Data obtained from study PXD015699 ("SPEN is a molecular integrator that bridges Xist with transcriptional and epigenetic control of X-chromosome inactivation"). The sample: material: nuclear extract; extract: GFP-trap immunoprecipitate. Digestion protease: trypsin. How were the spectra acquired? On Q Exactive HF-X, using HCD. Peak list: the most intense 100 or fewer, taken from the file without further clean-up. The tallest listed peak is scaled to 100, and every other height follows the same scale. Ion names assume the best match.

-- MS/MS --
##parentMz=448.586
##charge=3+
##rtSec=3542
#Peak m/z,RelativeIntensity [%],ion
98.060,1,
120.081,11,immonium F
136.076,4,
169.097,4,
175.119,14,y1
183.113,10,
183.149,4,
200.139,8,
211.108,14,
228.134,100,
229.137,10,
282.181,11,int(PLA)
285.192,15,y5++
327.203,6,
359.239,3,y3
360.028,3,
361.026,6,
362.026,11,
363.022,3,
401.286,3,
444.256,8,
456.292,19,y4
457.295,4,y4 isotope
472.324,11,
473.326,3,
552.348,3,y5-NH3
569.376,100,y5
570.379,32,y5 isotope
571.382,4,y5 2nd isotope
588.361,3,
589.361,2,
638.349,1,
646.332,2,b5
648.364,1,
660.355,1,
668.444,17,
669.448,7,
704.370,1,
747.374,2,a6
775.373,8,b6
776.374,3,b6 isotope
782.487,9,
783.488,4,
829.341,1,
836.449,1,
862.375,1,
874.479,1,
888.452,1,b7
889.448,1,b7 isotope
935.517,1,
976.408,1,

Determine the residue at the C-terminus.
It is arginine (R).

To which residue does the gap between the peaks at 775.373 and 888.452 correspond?
Delta = 113.079; match: leucine or isoleucine (L/I) (residue mass 113.084).

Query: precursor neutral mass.
(m/z − 1.00728) × 3 = 1342.736 Da.

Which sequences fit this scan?
1. DFRVQELPLAR, secure
Another precursor seems to contribute: LNVPAILR (2+), giving b2 228.13, b3 327.20, y3 401.29, y4 472.32, y6 668.44, y7 782.49